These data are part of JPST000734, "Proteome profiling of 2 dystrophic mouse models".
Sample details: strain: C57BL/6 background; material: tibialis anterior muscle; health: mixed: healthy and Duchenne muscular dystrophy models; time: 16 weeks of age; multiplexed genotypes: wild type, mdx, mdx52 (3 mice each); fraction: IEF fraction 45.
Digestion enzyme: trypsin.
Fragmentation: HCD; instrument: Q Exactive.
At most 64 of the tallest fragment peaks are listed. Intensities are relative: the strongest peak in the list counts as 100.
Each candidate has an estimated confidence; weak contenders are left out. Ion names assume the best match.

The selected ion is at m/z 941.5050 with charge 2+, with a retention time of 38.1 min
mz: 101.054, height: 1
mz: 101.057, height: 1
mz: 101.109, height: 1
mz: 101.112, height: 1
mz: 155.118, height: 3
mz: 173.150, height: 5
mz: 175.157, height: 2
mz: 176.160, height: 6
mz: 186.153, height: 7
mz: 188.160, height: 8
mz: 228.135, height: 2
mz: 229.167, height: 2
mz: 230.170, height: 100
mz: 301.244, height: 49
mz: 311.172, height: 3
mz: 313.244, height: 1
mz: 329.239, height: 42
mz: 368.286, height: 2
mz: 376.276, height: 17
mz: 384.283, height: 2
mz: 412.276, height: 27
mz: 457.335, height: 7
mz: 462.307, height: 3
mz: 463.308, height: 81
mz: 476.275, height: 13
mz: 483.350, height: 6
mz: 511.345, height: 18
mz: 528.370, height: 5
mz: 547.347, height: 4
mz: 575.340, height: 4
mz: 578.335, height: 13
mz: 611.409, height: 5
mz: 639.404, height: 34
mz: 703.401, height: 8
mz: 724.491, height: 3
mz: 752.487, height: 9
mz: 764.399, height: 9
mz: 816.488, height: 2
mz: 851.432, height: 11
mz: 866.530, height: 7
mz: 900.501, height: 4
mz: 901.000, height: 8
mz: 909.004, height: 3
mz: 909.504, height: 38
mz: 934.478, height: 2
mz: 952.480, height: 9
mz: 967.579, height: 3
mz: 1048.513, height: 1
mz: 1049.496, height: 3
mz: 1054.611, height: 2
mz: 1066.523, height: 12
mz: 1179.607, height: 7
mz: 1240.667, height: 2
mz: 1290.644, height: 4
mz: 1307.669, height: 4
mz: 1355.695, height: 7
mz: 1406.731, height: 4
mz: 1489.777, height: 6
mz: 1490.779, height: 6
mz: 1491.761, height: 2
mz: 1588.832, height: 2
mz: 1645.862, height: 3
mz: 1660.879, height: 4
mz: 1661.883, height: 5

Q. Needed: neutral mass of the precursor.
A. 1880.995 Da, which is the difference m/z − 1.00728 multiplied by 2.

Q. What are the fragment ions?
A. VQ internal 228.135; whole tag 230.170; a1 301.244; b1 329.239; y1 376.276; b2-CH4SO 412.276; y2 463.308; b2 476.275; b3-CH4SO 511.345; a3 547.347; b3 575.340; y3 578.335; b4-CH4SO 639.404; b4 703.401; b5-CH4SO 752.487; y5 764.399; b5 816.488; y6 851.432; b6-CH4SO 866.530; prec-CH4SO 2+ 909.504; y7 952.480; b7-CH4SO 967.579; y8-H2O 1048.513; y8-NH3 1049.496; b8-CH4SO 1054.611; y8 1066.523; y9 1179.607; b10-CH4SO 1240.667; y10-NH3 1290.644; y10 1307.669; b11-CH4SO 1355.695; y11 1406.731; y12-CH4SO 1489.777; y12-CH4SO isotope 1490.779

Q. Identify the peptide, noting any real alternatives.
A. [TMT6plex]-VM[Oxidation]VQINTSGEDSK[TMT6plex]
Estimated probability: 99%

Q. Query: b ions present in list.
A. b1, b2, b3, b4 and b5.

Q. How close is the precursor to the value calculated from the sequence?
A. m/z (calc) = 941.5032; error = +1.9 ppm.